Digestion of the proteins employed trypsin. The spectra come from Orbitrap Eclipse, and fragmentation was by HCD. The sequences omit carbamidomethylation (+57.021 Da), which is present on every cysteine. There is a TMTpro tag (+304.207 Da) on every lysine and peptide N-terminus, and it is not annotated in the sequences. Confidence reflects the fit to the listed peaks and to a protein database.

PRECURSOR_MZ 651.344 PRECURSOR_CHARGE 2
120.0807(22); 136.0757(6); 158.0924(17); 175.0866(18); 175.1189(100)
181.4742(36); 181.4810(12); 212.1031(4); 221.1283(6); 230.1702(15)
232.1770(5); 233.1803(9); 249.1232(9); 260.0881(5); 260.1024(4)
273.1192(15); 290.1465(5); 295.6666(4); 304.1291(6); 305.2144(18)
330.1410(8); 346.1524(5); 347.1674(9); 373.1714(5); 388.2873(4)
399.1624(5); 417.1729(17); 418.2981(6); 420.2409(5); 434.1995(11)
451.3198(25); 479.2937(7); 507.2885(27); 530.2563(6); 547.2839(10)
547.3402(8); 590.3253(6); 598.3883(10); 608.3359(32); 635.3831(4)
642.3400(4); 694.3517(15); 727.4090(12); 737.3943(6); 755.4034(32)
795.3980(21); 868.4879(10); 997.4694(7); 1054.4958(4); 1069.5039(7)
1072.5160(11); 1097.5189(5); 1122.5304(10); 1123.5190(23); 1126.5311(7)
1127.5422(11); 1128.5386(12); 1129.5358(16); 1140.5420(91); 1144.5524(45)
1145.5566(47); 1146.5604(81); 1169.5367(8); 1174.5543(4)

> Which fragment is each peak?
175.12 (y1) | 290.15 (y2) | 347.17 (y3) | 434.20 (y4) | 547.28 (y5) | 694.35 (y6) | 795.40 (y7) | 507.29 (b1) | 608.34 (b2) | 755.40 (b3) | 868.49 (b4) | 158.09 (y1-NH3) | 273.12 (y2-NH3) | 330.14 (y3-NH3) | 417.17 (y4-NH3) | 530.26 (y5-NH3) | 590.33 (b2-H2O) | 737.39 (b3-H2O) | 479.29 (a1) | 727.41 (a3) | 642.34 (parent-H2O^2) | 260.09 (internal SGD) | 373.17 (internal LSGD) | 120.08 (imm F) | 305.21 (cleaved tag)

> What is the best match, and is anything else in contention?
W[Oxidation]TFLSGDR
Probability correct: 0.90
Other possibilities: none close

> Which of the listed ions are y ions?
y1, y2, y3, y4, y5, y6 and y7.